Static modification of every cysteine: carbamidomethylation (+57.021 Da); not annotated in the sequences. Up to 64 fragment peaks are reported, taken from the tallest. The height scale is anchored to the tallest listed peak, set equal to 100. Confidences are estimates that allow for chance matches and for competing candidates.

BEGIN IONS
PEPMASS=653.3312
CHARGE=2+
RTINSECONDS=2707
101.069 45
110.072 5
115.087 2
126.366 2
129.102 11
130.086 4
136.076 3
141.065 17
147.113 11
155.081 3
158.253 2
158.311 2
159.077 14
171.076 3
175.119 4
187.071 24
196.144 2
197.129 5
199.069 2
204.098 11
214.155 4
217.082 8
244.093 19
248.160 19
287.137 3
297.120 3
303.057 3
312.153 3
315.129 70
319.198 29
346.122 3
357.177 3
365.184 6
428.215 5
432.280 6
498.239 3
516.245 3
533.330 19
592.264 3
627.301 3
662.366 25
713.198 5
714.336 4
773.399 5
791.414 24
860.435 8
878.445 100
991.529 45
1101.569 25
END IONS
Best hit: ADQLSEETLATK (secure)
Molecular formula: C54H92N14O23
Error: +1.4 ppm
Bond coverage: 10 of 11
Protein: AT05261p (CG31652, Q58CJ1)
Position in protein: 1534-1545
Residues whose order the peaks leave open: A1-D2
Explained peaks: y_1-H2O+ 129.102, y_1-NH3+ 130.086, y_1+ 147.113, a_2+ 159.077, b_2+ 187.071, internal-SE-H2O 199.069, internal-SE 217.082, internal-DQ 244.093, y_2+ 248.160, a_3+ 287.137, b_3-H2O+ 297.120, b_3+ 315.129, y_3+ 319.198, internal-SEE 346.122, internal-DQL 357.177, b_4+ 428.215, y_4+ 432.280, y_5+ 533.330, y_6+ 662.366, y_7-H2O+ 773.399, y_7+ 791.414, y_8-H2O+ 860.435, y_8+ 878.445, y_9+ 991.529, y_10-H2O+ 1101.569

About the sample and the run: In terms of species, the sample is from Drosophila melanogaster. Proteomic analysis of sperm isolated from seminal vesicles of Drosophila melanogaster males to expand the sperm proteome. Sperm came from 7-day-old virgin and mated males, about 300 males pooled per replicate, with two biological replicates per condition planned. Experimental condition: strain: w1118; material: sperm from seminal vesicles; time: 7 days old; medium: cornmeal medium. The sample was digested using trypsin. Data acquired on Q Exactive.